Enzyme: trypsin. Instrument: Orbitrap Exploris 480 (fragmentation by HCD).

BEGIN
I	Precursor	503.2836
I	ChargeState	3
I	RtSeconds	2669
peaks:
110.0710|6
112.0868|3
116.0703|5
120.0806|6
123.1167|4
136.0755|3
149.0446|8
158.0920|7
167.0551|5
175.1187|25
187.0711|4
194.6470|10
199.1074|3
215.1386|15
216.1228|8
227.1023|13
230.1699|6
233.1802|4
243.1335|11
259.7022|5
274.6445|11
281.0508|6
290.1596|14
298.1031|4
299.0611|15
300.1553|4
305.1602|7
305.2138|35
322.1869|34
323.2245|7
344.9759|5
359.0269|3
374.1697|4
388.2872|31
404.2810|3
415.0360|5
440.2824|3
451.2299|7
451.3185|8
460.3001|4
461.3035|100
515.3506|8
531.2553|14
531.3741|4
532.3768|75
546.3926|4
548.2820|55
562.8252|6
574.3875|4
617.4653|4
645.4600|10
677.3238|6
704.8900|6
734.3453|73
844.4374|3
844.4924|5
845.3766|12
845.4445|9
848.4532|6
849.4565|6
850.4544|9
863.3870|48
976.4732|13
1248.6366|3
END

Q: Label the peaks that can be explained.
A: 175.12 y_1 +R, 322.19 y_2 +F, 451.23 y_3 +E, 548.28 y_4 +P, 274.64 y_4^2+, 677.32 y_5 +E, 734.35 y_6 +G, 863.39 y_7 +E, 976.47 y_8 +I, 704.89 y_9^2+ +K[+304.2071], 532.38 b_2 +VK[+304.2071], 645.46 b_3 +I, 158.09 y_1-NH3, 305.16 y_2-NH3, 531.26 y_4-NH3, 845.38 y_7-H2O, 515.35 b_2-NH3, 617.47 a_3, 187.07 int EG, 199.11 int EP-CO, 215.14 int IE-CO, 227.10 int EP, 243.13 int IE, 300.16 int IEG, 374.17 int PEF, 546.39 int K[+304.2071]I, 112.09 R-NH3 immonium, 120.08 F immonium, 305.21 tag ion

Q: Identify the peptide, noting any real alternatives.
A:
* VK[+304.2071]IEGEPEFR (0.99)